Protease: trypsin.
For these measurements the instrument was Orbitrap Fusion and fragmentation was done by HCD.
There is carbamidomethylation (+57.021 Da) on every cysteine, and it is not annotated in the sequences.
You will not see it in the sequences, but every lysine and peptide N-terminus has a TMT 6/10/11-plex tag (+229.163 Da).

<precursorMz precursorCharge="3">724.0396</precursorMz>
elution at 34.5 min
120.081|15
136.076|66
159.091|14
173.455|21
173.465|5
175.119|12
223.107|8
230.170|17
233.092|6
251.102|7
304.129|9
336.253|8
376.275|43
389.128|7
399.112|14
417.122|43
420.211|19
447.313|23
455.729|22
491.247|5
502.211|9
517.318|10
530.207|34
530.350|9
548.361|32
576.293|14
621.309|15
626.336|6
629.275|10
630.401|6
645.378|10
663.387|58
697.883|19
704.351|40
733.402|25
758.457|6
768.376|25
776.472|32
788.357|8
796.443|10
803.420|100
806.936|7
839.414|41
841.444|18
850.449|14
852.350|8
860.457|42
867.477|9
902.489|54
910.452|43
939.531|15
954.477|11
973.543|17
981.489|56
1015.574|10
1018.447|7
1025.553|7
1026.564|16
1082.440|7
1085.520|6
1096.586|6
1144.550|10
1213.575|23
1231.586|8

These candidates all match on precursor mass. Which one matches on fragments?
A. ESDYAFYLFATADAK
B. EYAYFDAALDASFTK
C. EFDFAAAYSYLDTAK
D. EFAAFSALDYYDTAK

Choice C, EFDFAAAYSYLDTAK.

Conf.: confident, 99%
Peak labels: imm F = 120.081 | imm Y = 136.076 | internal YS-CO = 223.107 | tag ion = 230.170 | internal YS-H2O = 233.092 | internal YS = 251.102 | y1 = 376.275 | y2 = 447.313 | y3-H2O = 530.350 | y3 = 548.361 | b3 = 621.309 | y4-H2O = 645.378 | y4 = 663.387 | y5-H2O = 758.457 | b4 = 768.376 | y5 = 776.472 | b5 = 839.414 | b6 = 910.452 | y6 = 939.531 | b7 = 981.489 | y7 = 1026.564 | b8 = 1144.550 | b9-H2O = 1213.575 | b9 = 1231.586